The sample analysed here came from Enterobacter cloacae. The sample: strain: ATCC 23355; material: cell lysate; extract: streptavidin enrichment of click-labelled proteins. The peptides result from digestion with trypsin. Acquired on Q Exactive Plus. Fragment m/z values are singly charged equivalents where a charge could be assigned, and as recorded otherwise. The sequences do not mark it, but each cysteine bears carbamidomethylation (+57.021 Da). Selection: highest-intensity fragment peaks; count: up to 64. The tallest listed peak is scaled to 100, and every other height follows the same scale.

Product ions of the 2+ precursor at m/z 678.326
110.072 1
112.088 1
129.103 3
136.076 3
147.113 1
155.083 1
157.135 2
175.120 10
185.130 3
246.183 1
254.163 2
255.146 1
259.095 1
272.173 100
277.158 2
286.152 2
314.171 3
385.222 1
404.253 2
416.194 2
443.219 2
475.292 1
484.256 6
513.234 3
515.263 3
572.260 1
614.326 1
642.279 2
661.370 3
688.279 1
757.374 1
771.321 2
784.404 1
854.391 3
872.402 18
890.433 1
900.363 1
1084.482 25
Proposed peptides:
1. LAEEEGKDPDPR, probability 0.99
Mods: none; Backbone bonds with an ion: 8 of 11; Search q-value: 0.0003; Residues whose order the peaks leave open: L1-A2, G6-K7, P9-D10
Fragment annotation:
175.120,y1
272.173,y2
484.256,y4
784.404,y7
185.130,b2
314.171,b3
443.219,b4
572.260,b5
757.374,b7
872.402,b8
1084.482,b10
254.163,y2-H2O
255.146,y2-NH3
513.234,y9-NH3^2
854.391,b8-H2O
157.135,a2
259.095,internal-EE
112.088,imm. R-NH3